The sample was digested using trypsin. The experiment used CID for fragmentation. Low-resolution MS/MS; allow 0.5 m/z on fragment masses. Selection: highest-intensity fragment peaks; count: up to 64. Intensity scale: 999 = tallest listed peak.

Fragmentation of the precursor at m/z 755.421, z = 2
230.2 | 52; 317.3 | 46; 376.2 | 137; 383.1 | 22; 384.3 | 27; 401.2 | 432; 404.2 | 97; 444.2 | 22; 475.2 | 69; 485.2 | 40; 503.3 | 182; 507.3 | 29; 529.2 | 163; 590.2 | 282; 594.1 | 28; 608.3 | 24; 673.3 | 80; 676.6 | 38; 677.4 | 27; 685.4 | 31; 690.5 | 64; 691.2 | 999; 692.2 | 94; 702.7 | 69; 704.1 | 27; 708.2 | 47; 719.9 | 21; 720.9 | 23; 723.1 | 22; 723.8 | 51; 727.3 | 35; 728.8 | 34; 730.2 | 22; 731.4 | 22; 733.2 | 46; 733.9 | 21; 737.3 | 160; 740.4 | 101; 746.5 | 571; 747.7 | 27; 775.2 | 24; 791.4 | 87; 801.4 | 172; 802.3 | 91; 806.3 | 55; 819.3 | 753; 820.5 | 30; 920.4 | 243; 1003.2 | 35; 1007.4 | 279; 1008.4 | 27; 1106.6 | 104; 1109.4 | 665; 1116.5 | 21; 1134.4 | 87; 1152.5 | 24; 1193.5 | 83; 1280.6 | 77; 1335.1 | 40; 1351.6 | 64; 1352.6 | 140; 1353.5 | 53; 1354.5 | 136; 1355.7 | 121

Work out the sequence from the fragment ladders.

Precursor neutral mass is 1508.827 Da (m/z 755.421, charge state 2+).

y ladder (C-terminus first), start = water + proton (19.018):
y1 376.2: +357.2 = K(+229.16)
y2 507.3: +131.1 = M
y? 819.3: +312.0 = possibly R + R
y? 920.4: +101.1 = T
y? 1007.4: +87.0 = S
y? 1106.6: +99.2 = V
y? 1193.5: +86.9 = S
Subtracting the last y ion from MH+: 316.3 = S with the terminal +229.16

From the N-terminus, the b series, with one proton (1.007) as its origin:
b2 404.2: +403.2 = possibly S + S, after taking off the terminal +229.16
b3 503.3: +99.1 = V
b4 590.2: +86.9 = S
b? 1134.4: +544.2 = an open gap
Remaining mass between the last b ion and MH+ - H2O: 357.4 = K(+229.16)

Putting the steps together: [+229.1629]-SSVST(312.0 Da)MK[+229.1629]. This is not a full sequence.

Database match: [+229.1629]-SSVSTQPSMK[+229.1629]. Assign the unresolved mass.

QPS accounts for the 312.0 gap (calc. 312.143).
Whole peptide: calculated 1508.827 Da, measured 1508.827.

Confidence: confident
Matched peaks: 376.2 -> y1, 507.3 -> y2, 819.3 -> y5, 920.4 -> y6, 1007.4 -> y7, 1106.6 -> y8, 1193.5 -> y9, 404.2 -> b2, 503.3 -> b3, 590.2 -> b4, 1134.4 -> b9, 401.2 -> y5-H2O++, 485.2 -> b3-H2O, 1116.5 -> b9-H2O, 475.2 -> a3, 791.4 -> a6, 691.2 -> y4 or b5, 801.4 -> b6-H2O or y5-H2O, 746.5 -> precursor-H2O++, 820.5 -> y5 isotope, 1008.4 -> y7 isotope